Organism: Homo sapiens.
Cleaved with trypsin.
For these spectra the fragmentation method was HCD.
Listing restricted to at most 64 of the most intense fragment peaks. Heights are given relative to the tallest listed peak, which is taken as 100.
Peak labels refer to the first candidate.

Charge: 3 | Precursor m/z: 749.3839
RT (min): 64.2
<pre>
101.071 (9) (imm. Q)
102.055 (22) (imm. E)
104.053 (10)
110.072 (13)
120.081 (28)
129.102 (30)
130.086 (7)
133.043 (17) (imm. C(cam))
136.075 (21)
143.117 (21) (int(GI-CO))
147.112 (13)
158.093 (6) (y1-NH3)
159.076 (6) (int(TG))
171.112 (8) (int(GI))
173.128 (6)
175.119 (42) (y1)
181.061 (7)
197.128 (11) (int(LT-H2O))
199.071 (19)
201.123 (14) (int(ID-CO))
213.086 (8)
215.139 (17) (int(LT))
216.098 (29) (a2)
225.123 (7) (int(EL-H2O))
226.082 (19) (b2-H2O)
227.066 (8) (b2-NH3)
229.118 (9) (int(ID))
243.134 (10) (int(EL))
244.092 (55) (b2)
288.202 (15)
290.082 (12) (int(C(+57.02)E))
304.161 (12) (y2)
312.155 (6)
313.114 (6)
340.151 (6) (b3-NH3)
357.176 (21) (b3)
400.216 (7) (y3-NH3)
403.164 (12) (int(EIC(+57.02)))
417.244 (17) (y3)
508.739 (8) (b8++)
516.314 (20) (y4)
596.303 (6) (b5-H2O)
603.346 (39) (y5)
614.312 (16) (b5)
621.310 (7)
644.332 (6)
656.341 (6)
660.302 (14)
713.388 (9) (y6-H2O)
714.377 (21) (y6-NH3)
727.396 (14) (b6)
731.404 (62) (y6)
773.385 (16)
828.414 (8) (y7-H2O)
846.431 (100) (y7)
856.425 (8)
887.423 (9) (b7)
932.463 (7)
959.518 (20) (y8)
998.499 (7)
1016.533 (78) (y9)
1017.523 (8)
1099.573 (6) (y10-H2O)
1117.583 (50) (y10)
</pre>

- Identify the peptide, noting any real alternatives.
  NELKEIC(+57.02)ELTGIDQSVLER
Probability correct: 99%

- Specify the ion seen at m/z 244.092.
  The peak at m/z 244.092 belongs to b2, i.e. the first 2 residues (NE), charge 1+.

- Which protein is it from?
  Unconventional myosin-Ib (MYO1B, O43795), residues 304 to 322.

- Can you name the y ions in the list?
  y1, y2, y3, y4, y5, y6, y7, y8, y9 and y10.